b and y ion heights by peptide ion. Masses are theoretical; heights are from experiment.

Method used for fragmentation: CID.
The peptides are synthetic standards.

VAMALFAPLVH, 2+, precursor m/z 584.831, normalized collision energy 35
171.113 | 0.01 b2;
255.145 | 0.03 y2;
268.663 | 0.05 y5^2;
302.153 | 0.05 b3;
373.190 | 0.16 b4;
398.739 | 0.04 y7^2;
434.258 | 0.02 y8^2;
465.282 | 0.62 y4;
486.274 | 0.68 b5;
499.778 | 0.18 y9^2;
535.297 | 0.05 y10^2;
536.319 | 0.58 y5;
633.343 | 0.45 b6;
683.388 | 1.00 y6;
704.380 | 0.44 b7;
796.472 | 0.17 y7;
867.509 | 0.10 y8;
1013.585 | 0.05 b10

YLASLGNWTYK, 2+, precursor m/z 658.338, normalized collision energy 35
277.155 | 0.32 b2;
310.176 | 0.03 y2;
348.192 | 0.11 b3;
411.224 | 0.08 y3;
435.224 | 0.09 b4;
484.745 | 0.02 y8^2;
520.264 | 0.20 y9^2;
548.308 | 0.25 b5;
576.806 | 0.06 y10^2;
597.303 | 0.06 y4;
605.329 | 0.03 b6;
711.346 | 0.09 y5;
719.372 | 0.02 b7;
768.367 | 1.00 y6;
881.452 | 0.26 y7;
905.452 | 0.03 b8;
968.484 | 0.40 y8;
1006.499 | 0.03 b9;
1039.521 | 0.85 y9;
1152.605 | 0.03 y10;
1169.563 | 0.03 b10

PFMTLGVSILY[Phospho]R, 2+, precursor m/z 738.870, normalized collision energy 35
245.128 | 0.08 b2;
376.169 | 0.10 b3;
415.712 | 0.02 y6^2;
418.149 | 0.16 y2;
444.223 | 0.01 y7^2;
477.217 | 0.10 b4;
500.765 | 0.02 y8^2;
531.233 | 0.22 y3;
551.289 | 0.04 y9^2;
590.301 | 0.23 b5;
616.809 | 0.04 y10^2;
644.317 | 0.17 y4;
647.322 | 0.13 b6;
690.343 | 0.09 y11^2;
731.349 | 0.61 y5;
746.391 | 0.04 b7;
830.417 | 0.17 y6;
833.423 | 0.09 b8;
887.439 | 1.00 y7;
946.507 | 0.04 b9;
1000.523 | 0.23 y8;
1059.591 | 0.06 b10;
1101.570 | 0.22 y9;
1232.611 | 0.17 y10;
1302.620 | 0.05 b11

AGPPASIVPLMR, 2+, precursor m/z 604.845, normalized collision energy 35
323.171 | 0.01 b4;
394.208 | 0.04 b5;
481.241 | 0.03 b6;
516.296 | 0.19 y4;
540.815 | 1.00 y10^2;
569.326 | 0.03 y11^2;
594.325 | 0.07 b7;
615.365 | 0.12 y5;
693.393 | 0.14 b8;
728.449 | 0.05 y6;
815.481 | 0.08 y7;
886.518 | 0.02 y8;
983.571 | 0.10 y9;
1034.570 | 0.01 b11

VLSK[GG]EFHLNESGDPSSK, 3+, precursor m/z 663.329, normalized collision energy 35
213.160 | 0.05 b2;
234.145 | 0.02 y2;
295.643 | 0.02 y6^2;
300.192 | 0.01 b3;
321.177 | 0.01 y3;
418.230 | 0.82 y4;
460.701 | 0.01 y9^2;
478.253 | 0.01 b7^2;
517.243 | 0.02 y10^2;
533.257 | 0.01 y5;
534.795 | 0.03 b8^2;
542.330 | 0.03 b4;
585.773 | 0.07 y11^2;
590.278 | 0.05 y6;
591.817 | 0.05 b9^2;
656.338 | 0.03 b10^2;
671.372 | 0.05 b5;
677.310 | 0.09 y7;
699.854 | 0.06 b11^2;
723.828 | 0.08 y13^2;
728.365 | 0.03 b12^2;
785.878 | 1.00 b13^2;
806.353 | 0.05 y8;
818.441 | 0.03 b6;
844.897 | 0.15 y14^2;
877.921 | 0.01 b15^2;
888.413 | 0.85 y15^2;
920.396 | 0.07 y9;
921.437 | 0.04 b16^2;
944.955 | 0.08 y16^2;
955.500 | 0.03 b7;
1033.480 | 0.03 y10;
1068.584 | 0.01 b8;
1182.627 | 0.01 b9

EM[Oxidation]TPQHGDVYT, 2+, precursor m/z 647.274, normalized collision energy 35
283.129 | 0.34 y2;
456.679 | 0.05 b8^2;
497.224 | 0.09 y4;
506.214 | 0.09 b9^2;
554.246 | 0.11 y5;
587.745 | 1.00 b10^2;
603.244 | 0.16 b5;
740.303 | 0.02 b6;
797.325 | 0.02 b7;
912.352 | 0.07 b8;
916.416 | 0.16 y8;
1011.420 | 0.45 b9;
1017.464 | 0.09 y9;
1174.483 | 0.02 b10

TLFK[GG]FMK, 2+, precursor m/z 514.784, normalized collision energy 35
147.113 | 0.01 y1;
215.139 | 0.23 b2;
278.153 | 0.05 y2;
362.207 | 0.04 b3;
407.718 | 0.37 y5^2;
425.222 | 0.10 y3;
464.260 | 0.05 y6^2;
604.345 | 0.07 b4;
667.360 | 0.18 y4;
751.414 | 0.05 b5;
814.428 | 1.00 y5;
882.454 | 0.13 b6;
927.512 | 0.01 y6

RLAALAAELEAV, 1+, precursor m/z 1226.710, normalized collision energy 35
525.351 | 0.06 b5;
596.388 | 0.05 b6;
667.425 | 0.12 b7;
702.367 | 0.01 y7;
796.468 | 0.56 b8;
909.552 | 0.16 b9;
1038.594 | 1.00 b10;
1109.631 | 0.34 b11

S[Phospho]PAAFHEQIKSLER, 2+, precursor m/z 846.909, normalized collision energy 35
417.246 | 0.02 y3;
504.278 | 0.05 y4;
531.226 | 0.01 b9^2;
570.312 | 0.01 y9^2;
632.373 | 0.03 y5;
643.846 | 0.07 y10^2;
679.365 | 0.21 y11^2;
714.883 | 0.60 y12^2;
745.457 | 0.02 y6;
759.853 | 0.01 b13^2;
763.410 | 1.00 y13^2;
820.303 | 0.05 b7;
873.515 | 0.04 y7;
1002.558 | 0.03 y8;
1061.445 | 0.02 b9;
1139.617 | 0.06 y9;
1286.685 | 0.03 y10;
1357.722 | 0.02 y11

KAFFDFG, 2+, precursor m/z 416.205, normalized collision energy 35
200.139 | 0.08 b2;
223.108 | 0.33 y2;
305.155 | 0.01 b5^2;
338.135 | 0.13 y3;
347.208 | 0.46 b3;
378.689 | 0.40 b6^2;
485.203 | 0.25 y4;
494.276 | 0.35 b4;
609.303 | 1.00 b5;
632.271 | 0.09 y5;
756.372 | 0.84 b6

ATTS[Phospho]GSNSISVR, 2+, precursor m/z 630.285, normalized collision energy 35
274.187 | 0.15 y2;
338.193 | 0.01 y6^2;
361.219 | 0.85 y3;
381.709 | 0.04 y7^2;
441.138 | 0.02 b4;
474.303 | 0.14 y4;
498.160 | 0.02 b5;
544.243 | 1.00 y10^2;
561.336 | 0.11 y5;
585.192 | 0.09 b6;
594.766 | 0.13 y11^2;
675.378 | 0.12 y6;
699.234 | 0.02 b7;
762.410 | 0.02 y7;
786.267 | 0.04 b8;
819.432 | 0.03 y8;
899.351 | 0.22 b9;
986.383 | 0.20 b10;
1085.451 | 0.05 b11;
1087.478 | 0.07 y10

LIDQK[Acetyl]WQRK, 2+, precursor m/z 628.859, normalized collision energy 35
227.175 | 0.08 b2;
303.214 | 0.17 y2;
342.202 | 0.08 b3;
394.232 | 0.03 y5^2;
413.727 | 0.14 b6^2;
431.272 | 0.18 y3;
458.262 | 1.00 y6^2;
470.261 | 0.04 b4;
515.775 | 0.91 y7^2;
555.806 | 0.08 b8^2;
572.317 | 0.35 y8^2;
617.352 | 0.52 y4;
640.366 | 0.06 b5;
787.457 | 0.27 y5;
826.446 | 0.05 b6;
915.516 | 0.21 y6;
954.504 | 0.05 b7;
1030.543 | 0.54 y7;
1110.605 | 0.13 b8